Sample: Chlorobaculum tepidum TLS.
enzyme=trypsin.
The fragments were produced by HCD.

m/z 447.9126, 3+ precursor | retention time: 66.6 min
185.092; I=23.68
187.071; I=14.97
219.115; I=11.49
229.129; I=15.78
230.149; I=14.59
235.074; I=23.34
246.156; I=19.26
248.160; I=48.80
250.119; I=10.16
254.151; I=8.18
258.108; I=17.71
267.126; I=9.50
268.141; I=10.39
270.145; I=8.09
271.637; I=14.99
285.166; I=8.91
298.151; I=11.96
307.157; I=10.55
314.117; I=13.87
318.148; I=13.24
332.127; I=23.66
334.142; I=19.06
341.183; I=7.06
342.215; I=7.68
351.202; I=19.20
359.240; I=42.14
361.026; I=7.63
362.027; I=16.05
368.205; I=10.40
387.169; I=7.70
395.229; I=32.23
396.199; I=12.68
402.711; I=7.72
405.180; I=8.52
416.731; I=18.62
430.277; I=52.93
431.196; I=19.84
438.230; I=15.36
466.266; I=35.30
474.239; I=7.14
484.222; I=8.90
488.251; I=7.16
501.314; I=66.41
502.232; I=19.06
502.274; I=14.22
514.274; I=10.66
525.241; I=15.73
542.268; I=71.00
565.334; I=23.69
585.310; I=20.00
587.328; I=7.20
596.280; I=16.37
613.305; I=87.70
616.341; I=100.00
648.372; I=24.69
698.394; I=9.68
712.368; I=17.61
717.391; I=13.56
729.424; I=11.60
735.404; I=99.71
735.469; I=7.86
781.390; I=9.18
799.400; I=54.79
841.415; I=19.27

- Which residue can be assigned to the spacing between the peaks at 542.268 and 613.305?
  That is a gap of 71.037, so it matches alanine (A) (residue mass 71.037).

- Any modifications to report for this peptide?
  No, none to report.

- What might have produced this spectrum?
  QRQEAIDAAIAR - 99%

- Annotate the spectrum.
  187.071 internal DA | 229.129 y2-NH3 | 246.156 y2 | 258.108 internal QE | 268.141 b2-NH3 | 271.637 b4++ | 285.166 b2 | 298.151 b5-H2O++ | 307.157 b5++ | 342.215 y3-NH3 | 359.240 y3 | 396.199 b3-NH3 | 430.277 y4 | 501.314 y5 | 514.274 a4 | 525.241 b4-NH3 | 542.268 b4 | 585.310 a5 | 596.280 b5-NH3 | 613.305 b5 | 616.341 y6 | 729.424 y7 | 841.415 b7